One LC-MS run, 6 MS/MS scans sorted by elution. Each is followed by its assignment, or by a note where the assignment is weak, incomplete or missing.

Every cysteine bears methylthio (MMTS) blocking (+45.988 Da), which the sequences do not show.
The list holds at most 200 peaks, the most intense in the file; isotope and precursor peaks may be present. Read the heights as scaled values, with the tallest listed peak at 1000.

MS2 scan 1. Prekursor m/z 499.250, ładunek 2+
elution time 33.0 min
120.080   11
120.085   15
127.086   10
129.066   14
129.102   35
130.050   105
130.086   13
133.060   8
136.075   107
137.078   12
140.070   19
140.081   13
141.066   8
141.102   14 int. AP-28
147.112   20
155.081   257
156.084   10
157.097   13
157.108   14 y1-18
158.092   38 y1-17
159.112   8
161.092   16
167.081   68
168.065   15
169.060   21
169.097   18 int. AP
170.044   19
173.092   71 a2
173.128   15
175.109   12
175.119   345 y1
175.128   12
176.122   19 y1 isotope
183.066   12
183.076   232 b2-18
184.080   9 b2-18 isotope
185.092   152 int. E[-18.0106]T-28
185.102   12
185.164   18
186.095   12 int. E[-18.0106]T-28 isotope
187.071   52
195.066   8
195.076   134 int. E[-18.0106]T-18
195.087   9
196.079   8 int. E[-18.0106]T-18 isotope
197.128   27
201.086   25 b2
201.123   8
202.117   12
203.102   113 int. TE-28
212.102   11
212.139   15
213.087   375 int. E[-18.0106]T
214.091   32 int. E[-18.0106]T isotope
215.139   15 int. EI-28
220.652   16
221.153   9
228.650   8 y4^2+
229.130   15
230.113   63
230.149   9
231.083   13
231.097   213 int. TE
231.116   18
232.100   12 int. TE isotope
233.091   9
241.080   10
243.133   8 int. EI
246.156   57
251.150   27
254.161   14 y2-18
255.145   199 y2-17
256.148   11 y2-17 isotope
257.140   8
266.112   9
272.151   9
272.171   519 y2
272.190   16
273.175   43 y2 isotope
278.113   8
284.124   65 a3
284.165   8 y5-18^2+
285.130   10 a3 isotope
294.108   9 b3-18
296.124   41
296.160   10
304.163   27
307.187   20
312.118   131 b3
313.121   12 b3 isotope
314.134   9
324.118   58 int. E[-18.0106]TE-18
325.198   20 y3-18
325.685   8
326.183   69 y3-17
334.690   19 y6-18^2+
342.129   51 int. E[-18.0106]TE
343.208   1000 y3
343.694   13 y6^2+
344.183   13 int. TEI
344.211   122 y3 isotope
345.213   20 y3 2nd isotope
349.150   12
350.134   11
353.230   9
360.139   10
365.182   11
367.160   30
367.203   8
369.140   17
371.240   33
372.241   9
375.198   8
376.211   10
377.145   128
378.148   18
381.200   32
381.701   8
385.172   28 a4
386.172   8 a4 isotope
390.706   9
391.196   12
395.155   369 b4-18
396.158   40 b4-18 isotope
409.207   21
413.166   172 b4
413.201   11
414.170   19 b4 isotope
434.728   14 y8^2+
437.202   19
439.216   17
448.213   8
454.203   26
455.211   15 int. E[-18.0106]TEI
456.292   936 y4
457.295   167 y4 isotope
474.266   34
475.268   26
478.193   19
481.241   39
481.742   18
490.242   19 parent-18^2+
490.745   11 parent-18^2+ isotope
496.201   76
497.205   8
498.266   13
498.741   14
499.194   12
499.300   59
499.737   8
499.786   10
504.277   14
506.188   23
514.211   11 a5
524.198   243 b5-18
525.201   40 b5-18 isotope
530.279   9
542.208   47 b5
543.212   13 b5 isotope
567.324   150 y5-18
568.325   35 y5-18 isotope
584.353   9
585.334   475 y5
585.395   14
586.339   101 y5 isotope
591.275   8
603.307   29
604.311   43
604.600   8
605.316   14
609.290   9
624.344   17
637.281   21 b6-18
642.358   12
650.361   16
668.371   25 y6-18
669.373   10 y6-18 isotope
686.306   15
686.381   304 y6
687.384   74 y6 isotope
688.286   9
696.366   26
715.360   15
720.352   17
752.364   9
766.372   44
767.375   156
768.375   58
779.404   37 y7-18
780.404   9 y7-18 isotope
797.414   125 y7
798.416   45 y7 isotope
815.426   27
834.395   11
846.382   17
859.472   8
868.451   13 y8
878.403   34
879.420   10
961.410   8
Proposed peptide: EAE[-18.0106]TEIAPR
Confidence in the match: low, 55%
Lower-ranked matches: EAET[-18.0106]EIAPR - very low, 35%

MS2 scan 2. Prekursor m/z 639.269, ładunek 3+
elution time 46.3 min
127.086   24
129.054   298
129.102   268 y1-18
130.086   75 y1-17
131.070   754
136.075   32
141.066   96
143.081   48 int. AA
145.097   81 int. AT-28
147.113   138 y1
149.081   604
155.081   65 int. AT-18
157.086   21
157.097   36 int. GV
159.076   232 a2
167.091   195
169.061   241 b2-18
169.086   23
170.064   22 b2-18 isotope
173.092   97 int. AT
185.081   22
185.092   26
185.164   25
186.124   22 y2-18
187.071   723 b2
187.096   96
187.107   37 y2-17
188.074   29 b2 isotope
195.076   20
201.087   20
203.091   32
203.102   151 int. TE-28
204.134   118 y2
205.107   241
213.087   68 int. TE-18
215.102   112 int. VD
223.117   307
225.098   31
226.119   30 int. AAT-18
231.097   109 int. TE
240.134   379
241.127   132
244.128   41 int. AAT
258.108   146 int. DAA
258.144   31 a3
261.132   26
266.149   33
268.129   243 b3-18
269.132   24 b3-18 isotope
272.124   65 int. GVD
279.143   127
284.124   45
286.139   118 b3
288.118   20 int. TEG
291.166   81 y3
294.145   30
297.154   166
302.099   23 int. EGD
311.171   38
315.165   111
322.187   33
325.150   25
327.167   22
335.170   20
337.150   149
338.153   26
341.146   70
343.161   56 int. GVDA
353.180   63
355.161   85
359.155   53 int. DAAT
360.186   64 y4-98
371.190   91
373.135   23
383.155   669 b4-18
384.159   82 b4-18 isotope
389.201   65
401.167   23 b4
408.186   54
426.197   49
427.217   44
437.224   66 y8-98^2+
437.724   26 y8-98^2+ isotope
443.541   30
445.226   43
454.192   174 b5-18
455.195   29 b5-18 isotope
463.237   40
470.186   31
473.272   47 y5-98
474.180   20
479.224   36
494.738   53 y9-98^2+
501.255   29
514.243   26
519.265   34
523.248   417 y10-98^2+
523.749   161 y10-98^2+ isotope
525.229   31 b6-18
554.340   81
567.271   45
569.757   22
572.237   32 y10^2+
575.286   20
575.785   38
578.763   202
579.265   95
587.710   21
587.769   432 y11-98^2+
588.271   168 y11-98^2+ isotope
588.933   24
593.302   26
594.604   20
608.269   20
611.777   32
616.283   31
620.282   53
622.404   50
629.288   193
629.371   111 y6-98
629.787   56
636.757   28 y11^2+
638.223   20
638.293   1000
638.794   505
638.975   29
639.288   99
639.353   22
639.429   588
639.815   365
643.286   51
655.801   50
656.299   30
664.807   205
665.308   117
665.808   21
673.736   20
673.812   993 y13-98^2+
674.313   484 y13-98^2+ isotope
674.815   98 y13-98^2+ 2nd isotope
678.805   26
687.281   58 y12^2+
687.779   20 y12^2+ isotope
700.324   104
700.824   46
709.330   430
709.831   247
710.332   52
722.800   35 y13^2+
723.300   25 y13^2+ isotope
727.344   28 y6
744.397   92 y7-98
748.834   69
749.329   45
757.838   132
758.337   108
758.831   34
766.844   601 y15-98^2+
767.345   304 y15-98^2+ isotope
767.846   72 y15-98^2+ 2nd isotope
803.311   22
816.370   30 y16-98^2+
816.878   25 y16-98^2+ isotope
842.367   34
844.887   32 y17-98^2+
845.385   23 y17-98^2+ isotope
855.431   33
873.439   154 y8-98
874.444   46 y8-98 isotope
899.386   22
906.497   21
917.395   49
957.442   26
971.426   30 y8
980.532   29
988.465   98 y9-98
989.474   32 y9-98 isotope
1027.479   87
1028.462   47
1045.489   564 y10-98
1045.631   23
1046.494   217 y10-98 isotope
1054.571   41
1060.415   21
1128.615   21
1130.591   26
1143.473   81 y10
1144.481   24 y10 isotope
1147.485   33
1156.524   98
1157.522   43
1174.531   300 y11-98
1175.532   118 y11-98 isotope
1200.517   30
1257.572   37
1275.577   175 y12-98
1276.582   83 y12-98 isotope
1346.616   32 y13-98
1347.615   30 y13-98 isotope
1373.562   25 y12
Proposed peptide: EGVDAATEGDEDRLS[+79.9663]SGK
Confidence in the match: fairly high, 95%
PTMs: phosphorylation on S15 | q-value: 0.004

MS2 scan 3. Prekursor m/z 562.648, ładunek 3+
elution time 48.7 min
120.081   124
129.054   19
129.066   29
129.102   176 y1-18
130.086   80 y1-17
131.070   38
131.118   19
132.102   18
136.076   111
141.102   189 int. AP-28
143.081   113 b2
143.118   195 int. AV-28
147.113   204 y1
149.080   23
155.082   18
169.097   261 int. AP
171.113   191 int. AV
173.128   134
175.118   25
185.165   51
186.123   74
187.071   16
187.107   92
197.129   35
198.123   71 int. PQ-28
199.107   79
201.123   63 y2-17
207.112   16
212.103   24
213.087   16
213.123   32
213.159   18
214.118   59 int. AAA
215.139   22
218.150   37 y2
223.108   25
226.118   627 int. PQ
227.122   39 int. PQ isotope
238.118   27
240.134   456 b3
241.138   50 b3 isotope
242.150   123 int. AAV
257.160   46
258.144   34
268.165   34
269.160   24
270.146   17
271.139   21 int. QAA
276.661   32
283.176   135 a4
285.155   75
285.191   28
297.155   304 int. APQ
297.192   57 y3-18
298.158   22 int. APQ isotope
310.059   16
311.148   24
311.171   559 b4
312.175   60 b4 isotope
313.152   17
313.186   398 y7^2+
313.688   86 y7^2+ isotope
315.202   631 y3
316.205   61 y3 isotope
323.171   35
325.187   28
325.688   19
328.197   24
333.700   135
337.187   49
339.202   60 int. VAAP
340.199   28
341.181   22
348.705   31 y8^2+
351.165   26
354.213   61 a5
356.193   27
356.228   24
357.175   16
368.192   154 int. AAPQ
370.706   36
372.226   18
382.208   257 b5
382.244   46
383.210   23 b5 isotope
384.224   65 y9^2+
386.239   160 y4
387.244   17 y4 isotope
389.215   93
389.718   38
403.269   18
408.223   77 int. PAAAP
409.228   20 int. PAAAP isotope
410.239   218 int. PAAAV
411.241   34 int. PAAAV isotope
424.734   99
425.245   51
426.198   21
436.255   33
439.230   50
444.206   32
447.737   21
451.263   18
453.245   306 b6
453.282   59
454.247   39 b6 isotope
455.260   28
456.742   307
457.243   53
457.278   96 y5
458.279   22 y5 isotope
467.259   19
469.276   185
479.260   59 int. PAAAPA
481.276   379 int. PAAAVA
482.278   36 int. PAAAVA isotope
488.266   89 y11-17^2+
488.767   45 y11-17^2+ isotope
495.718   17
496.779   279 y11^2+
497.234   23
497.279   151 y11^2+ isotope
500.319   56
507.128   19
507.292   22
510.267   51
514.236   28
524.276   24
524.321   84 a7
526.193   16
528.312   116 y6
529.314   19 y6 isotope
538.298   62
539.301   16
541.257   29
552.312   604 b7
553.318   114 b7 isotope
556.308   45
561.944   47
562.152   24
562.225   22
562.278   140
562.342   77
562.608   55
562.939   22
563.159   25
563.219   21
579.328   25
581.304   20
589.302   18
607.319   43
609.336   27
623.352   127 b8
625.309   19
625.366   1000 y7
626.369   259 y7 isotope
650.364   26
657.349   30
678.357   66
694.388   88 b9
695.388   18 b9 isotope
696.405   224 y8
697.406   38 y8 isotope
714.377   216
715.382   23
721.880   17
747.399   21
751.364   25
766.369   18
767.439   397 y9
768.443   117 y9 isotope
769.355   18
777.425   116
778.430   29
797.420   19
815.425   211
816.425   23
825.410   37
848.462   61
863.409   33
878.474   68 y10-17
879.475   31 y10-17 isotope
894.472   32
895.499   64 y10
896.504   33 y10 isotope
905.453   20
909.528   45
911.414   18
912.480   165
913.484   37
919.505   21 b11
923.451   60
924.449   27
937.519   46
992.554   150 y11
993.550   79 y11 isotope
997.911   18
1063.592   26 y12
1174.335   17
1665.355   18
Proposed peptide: AAPAAAVAAPQAAPAAAPAK
Confidence in the match: high, 99%
PTMs: none | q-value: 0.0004

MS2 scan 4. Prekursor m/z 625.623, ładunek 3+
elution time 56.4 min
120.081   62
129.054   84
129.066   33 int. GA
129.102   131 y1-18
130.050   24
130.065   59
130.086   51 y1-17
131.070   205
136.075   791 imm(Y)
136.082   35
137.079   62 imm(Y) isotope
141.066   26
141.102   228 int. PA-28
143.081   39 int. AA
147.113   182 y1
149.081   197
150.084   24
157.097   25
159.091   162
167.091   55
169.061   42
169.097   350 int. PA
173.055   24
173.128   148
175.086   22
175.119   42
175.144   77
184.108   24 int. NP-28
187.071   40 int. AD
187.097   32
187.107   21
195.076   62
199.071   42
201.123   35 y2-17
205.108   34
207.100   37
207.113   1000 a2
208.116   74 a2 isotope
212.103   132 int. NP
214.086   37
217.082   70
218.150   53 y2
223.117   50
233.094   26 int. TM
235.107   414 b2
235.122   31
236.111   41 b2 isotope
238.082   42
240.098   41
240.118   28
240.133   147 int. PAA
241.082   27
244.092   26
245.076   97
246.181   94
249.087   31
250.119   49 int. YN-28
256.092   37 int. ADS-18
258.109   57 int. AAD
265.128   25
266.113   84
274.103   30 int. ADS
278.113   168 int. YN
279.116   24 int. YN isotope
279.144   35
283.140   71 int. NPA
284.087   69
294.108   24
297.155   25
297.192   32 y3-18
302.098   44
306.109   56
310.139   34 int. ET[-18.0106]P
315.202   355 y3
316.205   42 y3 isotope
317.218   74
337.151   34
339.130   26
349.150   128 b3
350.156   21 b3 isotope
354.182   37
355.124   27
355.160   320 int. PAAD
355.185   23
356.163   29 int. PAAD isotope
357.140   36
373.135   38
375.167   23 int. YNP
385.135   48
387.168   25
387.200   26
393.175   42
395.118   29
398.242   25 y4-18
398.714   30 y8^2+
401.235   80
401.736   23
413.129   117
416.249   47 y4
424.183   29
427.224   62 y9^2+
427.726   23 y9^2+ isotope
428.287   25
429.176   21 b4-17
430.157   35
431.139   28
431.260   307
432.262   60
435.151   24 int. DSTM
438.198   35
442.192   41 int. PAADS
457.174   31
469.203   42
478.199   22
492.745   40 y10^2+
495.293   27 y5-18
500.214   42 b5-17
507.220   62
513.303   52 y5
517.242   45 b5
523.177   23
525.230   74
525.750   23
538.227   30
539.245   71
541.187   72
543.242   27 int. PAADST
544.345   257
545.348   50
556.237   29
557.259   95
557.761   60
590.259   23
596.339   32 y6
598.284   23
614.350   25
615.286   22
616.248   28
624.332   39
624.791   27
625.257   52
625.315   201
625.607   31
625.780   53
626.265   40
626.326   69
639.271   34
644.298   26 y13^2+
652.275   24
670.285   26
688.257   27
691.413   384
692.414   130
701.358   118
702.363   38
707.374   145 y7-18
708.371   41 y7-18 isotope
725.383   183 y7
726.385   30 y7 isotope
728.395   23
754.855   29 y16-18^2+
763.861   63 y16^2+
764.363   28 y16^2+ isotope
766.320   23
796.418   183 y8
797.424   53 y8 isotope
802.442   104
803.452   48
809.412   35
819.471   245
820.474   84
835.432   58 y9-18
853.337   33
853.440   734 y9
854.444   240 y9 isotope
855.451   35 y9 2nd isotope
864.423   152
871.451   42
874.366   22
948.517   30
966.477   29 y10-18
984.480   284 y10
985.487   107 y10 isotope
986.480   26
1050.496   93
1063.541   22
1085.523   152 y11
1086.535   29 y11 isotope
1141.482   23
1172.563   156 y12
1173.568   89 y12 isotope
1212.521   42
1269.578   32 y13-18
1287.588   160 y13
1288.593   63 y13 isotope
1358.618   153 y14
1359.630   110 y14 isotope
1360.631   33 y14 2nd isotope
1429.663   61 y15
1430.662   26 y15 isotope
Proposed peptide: AYNPAADSTMGAET[-18.0106]PTPAK
Confidence in the match: medium, 65%
Lower-ranked matches: AYNPAADSTMGAE[-18.0106]TPTPAK - very low, 25%

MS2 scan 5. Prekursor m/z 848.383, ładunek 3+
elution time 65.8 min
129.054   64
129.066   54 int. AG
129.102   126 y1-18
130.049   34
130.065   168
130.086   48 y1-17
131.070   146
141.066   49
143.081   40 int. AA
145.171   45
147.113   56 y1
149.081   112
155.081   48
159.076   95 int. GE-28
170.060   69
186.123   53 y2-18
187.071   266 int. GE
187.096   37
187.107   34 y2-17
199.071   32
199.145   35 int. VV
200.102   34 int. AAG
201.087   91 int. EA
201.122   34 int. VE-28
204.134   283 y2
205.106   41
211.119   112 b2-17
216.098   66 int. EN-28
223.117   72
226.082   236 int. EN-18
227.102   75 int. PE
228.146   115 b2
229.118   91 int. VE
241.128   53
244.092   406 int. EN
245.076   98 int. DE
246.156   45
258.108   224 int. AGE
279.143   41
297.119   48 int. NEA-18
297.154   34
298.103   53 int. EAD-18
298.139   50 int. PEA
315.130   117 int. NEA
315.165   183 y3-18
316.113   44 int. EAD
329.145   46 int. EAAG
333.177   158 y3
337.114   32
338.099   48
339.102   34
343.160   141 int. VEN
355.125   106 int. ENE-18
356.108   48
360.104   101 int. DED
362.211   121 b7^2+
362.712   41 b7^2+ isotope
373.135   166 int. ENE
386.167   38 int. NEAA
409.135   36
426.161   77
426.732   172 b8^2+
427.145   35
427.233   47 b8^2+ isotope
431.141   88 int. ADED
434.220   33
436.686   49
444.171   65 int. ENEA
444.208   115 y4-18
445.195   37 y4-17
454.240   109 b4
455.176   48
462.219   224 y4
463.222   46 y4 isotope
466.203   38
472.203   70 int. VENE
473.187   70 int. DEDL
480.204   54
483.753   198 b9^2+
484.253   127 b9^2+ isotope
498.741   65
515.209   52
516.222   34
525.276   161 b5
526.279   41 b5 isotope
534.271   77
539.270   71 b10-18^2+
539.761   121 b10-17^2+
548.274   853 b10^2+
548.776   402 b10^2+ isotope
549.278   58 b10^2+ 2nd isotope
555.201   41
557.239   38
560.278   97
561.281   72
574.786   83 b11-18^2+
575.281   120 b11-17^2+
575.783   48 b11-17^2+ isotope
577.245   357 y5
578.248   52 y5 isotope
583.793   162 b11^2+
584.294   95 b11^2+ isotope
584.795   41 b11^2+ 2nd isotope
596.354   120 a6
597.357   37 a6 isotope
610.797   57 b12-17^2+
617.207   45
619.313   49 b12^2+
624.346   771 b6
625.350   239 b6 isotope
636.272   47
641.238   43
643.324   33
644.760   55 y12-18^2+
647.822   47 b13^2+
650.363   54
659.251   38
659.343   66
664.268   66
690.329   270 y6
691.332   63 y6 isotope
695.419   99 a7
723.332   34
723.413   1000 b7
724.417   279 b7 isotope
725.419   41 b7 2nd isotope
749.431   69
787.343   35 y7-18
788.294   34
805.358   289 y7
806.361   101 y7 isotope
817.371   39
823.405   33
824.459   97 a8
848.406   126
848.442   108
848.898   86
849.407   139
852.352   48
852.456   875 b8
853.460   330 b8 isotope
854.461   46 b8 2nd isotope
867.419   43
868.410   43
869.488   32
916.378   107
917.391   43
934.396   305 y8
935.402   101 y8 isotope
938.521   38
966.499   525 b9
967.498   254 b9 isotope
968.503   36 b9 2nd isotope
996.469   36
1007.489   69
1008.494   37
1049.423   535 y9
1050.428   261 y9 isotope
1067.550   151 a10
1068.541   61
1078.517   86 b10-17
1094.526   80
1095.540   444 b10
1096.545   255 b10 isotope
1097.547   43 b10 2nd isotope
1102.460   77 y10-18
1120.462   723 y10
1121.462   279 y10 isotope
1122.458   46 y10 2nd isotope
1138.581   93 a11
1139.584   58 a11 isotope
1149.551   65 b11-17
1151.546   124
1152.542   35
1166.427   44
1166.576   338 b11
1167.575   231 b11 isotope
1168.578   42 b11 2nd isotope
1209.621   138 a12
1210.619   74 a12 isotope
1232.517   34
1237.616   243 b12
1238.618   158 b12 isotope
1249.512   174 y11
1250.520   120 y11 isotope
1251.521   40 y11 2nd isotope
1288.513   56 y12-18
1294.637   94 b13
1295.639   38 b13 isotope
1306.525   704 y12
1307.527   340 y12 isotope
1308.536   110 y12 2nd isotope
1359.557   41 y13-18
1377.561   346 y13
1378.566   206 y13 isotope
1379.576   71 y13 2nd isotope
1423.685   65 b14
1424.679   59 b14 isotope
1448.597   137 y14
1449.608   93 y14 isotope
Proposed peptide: ARPEAVVENEAAGEADEDLDEEGK
Confidence in the match: high, 99%
PTMs: none | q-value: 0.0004

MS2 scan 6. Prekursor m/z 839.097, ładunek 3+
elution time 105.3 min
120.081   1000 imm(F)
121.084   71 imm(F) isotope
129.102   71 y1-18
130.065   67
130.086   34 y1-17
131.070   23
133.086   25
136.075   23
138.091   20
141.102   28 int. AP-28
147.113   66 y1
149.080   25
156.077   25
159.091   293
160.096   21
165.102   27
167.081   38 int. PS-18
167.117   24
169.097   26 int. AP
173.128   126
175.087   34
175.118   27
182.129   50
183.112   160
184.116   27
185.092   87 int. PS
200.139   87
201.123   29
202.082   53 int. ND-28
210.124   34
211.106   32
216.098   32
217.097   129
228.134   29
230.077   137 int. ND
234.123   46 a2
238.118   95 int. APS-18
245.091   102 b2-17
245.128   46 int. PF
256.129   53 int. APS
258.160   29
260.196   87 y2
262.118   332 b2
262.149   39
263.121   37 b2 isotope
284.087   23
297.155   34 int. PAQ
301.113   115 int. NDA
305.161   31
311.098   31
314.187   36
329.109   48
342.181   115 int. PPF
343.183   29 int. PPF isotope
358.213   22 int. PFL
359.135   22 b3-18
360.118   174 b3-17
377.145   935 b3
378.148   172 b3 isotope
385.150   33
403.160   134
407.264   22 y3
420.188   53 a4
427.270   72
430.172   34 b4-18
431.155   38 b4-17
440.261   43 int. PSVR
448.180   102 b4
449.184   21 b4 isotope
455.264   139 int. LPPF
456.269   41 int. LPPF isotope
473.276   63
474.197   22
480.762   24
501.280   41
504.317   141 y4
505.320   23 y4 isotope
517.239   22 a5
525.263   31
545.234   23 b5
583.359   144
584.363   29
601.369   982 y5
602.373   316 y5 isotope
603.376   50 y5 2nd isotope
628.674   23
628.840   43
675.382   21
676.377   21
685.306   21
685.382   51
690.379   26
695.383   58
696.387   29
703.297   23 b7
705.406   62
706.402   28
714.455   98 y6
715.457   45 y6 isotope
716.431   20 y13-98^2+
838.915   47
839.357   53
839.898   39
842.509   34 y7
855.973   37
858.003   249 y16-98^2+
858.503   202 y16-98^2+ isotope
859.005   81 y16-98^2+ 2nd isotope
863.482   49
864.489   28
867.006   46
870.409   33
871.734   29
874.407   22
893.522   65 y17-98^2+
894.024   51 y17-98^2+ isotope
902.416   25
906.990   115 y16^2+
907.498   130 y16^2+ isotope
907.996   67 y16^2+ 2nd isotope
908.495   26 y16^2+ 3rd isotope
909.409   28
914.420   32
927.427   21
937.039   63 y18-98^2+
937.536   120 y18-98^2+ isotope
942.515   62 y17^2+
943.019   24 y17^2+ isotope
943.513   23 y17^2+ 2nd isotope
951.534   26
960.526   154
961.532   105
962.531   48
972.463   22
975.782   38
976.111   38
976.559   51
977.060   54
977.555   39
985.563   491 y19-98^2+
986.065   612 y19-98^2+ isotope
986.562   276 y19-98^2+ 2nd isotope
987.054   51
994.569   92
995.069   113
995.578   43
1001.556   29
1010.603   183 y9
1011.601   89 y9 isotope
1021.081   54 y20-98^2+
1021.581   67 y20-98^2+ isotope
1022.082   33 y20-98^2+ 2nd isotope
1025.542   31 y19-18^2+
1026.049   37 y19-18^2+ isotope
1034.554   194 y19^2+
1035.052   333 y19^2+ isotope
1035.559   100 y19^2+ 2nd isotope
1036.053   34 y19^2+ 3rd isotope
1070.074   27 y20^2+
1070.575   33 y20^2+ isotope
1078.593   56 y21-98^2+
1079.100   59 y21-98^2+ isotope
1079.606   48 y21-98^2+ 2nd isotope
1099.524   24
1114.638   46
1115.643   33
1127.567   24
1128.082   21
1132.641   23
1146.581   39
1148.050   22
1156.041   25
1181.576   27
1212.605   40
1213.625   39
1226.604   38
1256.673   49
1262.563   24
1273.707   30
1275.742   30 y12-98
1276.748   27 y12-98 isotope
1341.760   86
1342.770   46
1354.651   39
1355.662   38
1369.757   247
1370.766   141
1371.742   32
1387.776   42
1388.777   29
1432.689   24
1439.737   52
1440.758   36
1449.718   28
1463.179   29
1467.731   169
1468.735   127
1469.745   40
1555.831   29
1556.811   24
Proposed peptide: FNDAPSAPSVRPVS[+79.9663]PAQLPPFLK
Confidence in the match: fairly high, 95%
PTMs: phosphorylation on S14

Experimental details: The sample material stems from Marchantia polymorpha. The protease here was trypsin. The mass spectrometer used was Orbitrap Exploris 480, with HCD as the fragmentation method.